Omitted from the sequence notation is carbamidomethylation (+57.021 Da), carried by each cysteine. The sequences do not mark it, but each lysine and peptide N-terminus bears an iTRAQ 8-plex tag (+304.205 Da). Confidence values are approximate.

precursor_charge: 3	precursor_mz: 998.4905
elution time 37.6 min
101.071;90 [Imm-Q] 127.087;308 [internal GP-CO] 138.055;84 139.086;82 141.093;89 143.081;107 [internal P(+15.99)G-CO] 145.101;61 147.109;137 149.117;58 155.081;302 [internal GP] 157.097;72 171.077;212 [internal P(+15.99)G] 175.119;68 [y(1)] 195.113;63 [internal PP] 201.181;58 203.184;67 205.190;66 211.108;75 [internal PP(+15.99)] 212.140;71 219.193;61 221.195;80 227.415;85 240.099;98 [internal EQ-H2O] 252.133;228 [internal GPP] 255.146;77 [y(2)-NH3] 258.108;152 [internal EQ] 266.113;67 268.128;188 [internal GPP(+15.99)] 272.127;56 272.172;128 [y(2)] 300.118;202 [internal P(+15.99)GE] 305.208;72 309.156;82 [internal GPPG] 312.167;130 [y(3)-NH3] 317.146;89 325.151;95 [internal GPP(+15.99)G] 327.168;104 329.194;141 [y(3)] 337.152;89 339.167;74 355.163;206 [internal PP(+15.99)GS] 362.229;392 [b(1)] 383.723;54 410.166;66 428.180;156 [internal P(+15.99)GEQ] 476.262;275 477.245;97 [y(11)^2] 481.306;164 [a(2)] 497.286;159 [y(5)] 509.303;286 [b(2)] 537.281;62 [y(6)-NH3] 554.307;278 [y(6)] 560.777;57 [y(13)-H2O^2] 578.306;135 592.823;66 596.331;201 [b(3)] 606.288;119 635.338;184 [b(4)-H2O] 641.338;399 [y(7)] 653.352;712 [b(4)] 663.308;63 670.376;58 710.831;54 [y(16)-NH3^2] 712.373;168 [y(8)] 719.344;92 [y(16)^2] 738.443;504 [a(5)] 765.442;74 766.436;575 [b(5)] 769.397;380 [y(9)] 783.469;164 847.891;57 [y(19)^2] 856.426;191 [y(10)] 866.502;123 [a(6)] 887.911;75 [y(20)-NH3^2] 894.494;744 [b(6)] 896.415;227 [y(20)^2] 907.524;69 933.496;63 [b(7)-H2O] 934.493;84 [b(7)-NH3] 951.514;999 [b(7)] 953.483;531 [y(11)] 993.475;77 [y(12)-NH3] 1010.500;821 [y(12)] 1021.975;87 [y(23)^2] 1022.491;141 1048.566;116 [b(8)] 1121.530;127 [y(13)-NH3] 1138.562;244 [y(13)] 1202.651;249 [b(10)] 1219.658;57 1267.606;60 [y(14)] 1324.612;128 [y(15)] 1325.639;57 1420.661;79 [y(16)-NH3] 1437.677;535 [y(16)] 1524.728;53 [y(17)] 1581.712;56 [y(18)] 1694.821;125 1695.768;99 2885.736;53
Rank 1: GFSGLQGPPGPP(+15.99)GSP(+15.99)GEQGPSGASGPAGPR
Assignment confidence: very likely, 90%
PTMs: oxidation on P12 and oxidation on P15
Molecular formula: C121[13C]7H197N38[15N]O44
Intensity explained: 80%
Bond coverage: 27 of 29
Order taken from the database: P9-G10, P26-A27

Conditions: Origin (species): Capra hircus. Sample conditions: strain: Anhui white goat; material: ovary; itraq mix: prepubertal and pubertal ovaries. Proteolytic enzyme: trypsin. Measurements were performed with Q Exactive HF as the instrument.